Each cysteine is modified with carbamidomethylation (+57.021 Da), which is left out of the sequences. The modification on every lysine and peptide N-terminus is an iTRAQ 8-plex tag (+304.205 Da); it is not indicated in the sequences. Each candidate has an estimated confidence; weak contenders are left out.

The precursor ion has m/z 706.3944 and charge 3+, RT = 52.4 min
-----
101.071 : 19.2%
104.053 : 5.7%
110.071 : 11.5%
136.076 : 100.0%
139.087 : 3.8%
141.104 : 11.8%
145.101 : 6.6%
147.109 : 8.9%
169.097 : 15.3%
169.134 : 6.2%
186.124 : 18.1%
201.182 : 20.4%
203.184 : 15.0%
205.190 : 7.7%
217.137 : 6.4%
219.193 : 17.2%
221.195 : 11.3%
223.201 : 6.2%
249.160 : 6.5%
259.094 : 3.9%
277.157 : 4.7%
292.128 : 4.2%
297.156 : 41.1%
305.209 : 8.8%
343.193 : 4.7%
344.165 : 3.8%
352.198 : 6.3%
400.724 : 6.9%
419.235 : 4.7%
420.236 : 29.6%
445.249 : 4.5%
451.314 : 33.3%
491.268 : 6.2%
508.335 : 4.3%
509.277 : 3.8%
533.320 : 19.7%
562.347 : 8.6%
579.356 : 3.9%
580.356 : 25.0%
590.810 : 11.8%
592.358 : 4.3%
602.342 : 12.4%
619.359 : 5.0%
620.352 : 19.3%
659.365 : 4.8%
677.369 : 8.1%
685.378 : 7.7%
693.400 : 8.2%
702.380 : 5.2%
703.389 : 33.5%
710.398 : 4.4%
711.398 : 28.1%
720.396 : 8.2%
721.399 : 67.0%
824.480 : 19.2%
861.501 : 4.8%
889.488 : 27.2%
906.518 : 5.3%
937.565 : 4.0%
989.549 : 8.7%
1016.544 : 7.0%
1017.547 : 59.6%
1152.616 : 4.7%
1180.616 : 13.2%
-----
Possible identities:
1) DLSTPAQYLLMEK | 99%
Mods: only the fixed ones
Formula: C81[13C]14H157N21[15N]2O28S
Error: -4.0 ppm
Bonds covered: 11 of 12
Protein: Ras-related protein Rab-36 (RAB34, A0A8C2Y206)
Organism: Capra hircus
Observed mass: 2116.161 Da
Stretches of unproven order: P5-A6
Fragment ions:
451.31	y1
580.36	y2
711.40	y3
824.48	y4
937.57	y5
420.24	b1
533.32	b2
620.35	b3
721.40	b4
889.49	b6
1017.55	b7
1180.62	b8
562.35	y2-H2O
602.34	b3-H2O
703.39	b4-H2O
592.36	a3
693.40	a4
989.55	a7
1152.62	a8
169.10	internal PA
292.13	internal QY
297.16	internal PAQ
101.07	immonium Q
104.05	immonium M
136.08	immonium Y
305.21	tag ion

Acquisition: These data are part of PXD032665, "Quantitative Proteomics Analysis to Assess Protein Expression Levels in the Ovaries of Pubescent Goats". The analysed material came from Capra hircus. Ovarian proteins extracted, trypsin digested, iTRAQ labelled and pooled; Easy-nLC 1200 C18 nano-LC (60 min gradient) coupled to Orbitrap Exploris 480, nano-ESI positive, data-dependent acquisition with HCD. Recorded for this sample: strain: Anhui white goat; material: ovary; itraq mix: prepubertal and pubertal ovaries. The peptides result from digestion with trypsin.